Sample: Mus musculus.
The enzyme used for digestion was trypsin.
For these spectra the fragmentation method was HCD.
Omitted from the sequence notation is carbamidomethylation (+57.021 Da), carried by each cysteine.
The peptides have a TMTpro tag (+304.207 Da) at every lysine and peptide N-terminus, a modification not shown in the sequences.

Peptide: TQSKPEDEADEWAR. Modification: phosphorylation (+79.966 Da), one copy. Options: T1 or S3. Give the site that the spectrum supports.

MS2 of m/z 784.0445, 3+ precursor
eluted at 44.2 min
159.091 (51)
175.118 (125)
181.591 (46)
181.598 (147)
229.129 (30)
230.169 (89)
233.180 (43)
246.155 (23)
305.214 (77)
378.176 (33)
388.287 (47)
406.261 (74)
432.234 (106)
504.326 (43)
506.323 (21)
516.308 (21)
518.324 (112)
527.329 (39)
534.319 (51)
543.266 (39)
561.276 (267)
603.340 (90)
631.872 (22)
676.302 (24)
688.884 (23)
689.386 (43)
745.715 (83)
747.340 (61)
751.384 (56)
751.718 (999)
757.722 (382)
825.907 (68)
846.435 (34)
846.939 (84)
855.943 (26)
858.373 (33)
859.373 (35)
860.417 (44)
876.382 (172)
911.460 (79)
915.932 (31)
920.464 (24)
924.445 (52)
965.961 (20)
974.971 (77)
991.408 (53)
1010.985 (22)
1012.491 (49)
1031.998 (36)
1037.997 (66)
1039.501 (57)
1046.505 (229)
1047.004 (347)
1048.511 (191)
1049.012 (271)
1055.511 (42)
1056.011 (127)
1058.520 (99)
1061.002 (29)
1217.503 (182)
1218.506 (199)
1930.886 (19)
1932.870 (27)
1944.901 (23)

Modification site S3, peptide TQS[+79.9663]KPEDEADEWAR. S3 fits b1 at 406.261 and b2 at 534.319; the alternative, T1, fails to.

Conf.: 99%
Assigned peaks: y4 at 561.276; y10 isotope at 1218.506; y10 at 1217.503; y7 at 876.382; y1 at 175.118; b4-H3PO4++ at 518.324; y3 at 432.234; b3-H3PO4 at 603.340; whole tag at 305.214; b1 at 406.261; y6 at 747.340; parent-H3PO4+++ at 751.384; y8 at 991.408; imm(W) at 159.091; b2 at 534.319; y4-H2O at 543.266; y7-H2O isotope at 859.373; b10-H3PO4++ at 846.435; y7-H2O at 858.373; y2-NH3 at 229.129; y5 at 676.302; b7-H3PO4++ at 688.884; y2 at 246.155; a2 at 506.323; b2-H2O at 516.308